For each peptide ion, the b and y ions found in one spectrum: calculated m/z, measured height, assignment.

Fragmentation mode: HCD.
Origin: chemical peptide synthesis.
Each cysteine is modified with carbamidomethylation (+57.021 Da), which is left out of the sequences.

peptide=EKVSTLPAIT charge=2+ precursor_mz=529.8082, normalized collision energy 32
120.066 52 y1+
233.150 29 y2+
258.145 5 b2+
304.187 1 y3+
329.692 2 b6++
357.213 9 b3+
378.219 13 b7++
401.239 34 y4+
413.737 4 b8++
444.245 3 b4+
514.324 3 y5+
545.293 4 b5+
658.377 45 b6+
755.430 2 b7+
826.467 100 b8+
939.551 11 b9+

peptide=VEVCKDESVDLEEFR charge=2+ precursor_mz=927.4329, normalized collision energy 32
175.119 13 y1+
229.118 84 b2+
322.187 24 y2+
328.187 22 b3+
451.230 100 y3+
488.217 14 b4+
580.273 20 y4+
616.312 20 b5+
683.828 27 y11++
693.357 45 y5+
731.339 15 b6+
763.843 37 y12++
808.384 43 y6+
813.377 35 y13++
860.382 16 b7+
877.899 14 y14++
907.452 25 y7+
947.414 22 b8+
994.484 57 y8+
1046.482 20 b9+
1123.527 45 y9+
1161.509 38 b10+
1238.554 100 y10+
1274.593 12 b11+
1366.649 38 y11+
1403.636 7 b12+
1526.679 36 y12+
1625.748 18 y13+

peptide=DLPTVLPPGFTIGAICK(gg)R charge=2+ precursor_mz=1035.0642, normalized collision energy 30
229.118 1 b2+
326.171 1 b3+
427.219 4 b4+
526.287 14 b5+
577.287 1 y3+
639.371 8 b6+
667.356 4 y11++
690.372 1 y4+
715.882 100 y12++
772.424 4 y13++
818.430 4 y6+
921.009 5 y16++
931.514 2 y7+
1032.562 3 y8+
1179.630 1 y9+
1236.652 3 y10+
1333.704 9 y11+
1430.757 84 y12+
1543.841 12 y13+
1642.910 1 y14+

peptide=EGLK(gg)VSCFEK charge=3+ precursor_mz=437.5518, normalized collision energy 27
147.113 9 y1+
187.071 3 b2+
276.155 7 y2+
292.131 3 y4++
335.647 9 y5++
385.181 3 y6++
423.224 24 y3+
506.250 7 y7++
542.293 3 b4+
562.792 3 y8++
583.254 39 y4+
591.303 1 y9++
641.362 2 b5+
670.286 100 y5+
728.394 2 b6+
769.355 22 y6+

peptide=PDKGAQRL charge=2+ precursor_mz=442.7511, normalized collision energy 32
213.087 18 b2+
288.203 2 y2+
336.711 25 y6++
341.182 4 b3+
377.204 7 b7++
394.225 18 y7++
398.203 2 b4+
416.262 5 y3+
487.299 11 y4+
544.320 100 y5+
672.415 57 y6+
787.442 58 y7+

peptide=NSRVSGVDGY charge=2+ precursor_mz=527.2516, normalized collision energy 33
182.081 92 y1+
202.082 3 b2+
239.103 54 y2+
350.690 2 b7++
354.130 12 y3+
358.183 14 b3+
408.204 1 b8++
457.252 8 b4+
544.284 15 b5+
601.305 41 b6+
700.374 65 b7+
815.401 100 b8+
872.422 61 b9+
939.453 5 y9+

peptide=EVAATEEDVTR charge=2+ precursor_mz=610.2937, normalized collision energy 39
175.119 38 y1+
229.118 44 b2+
276.167 21 y2+
300.155 15 b3+
375.235 73 y3+
490.262 44 y4+
601.283 9 b6+
619.305 70 y5+
730.325 14 b7+
748.347 56 y6+
849.395 100 y7+
920.432 59 y8+
991.469 98 y9+

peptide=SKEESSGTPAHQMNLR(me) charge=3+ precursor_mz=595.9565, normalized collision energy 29
189.135 3 y1+
216.134 27 b2+
345.177 10 b3+
406.713 18 y6++
416.262 3 y3+
474.219 5 b4+
490.758 30 y8++
541.282 4 y9++
547.302 12 y4+
556.254 4 b11++
569.793 6 y10++
613.309 18 y11++
620.284 5 b12++
656.825 42 y12++
675.361 24 y5+
685.804 1 b13++
705.305 1 b7+
721.346 40 y13++
785.868 100 y14++
799.367 5 b15++
806.353 5 b8+
812.420 11 y6+
883.457 4 y7+
974.443 8 b10+
980.509 30 y8+
1138.579 1 y10+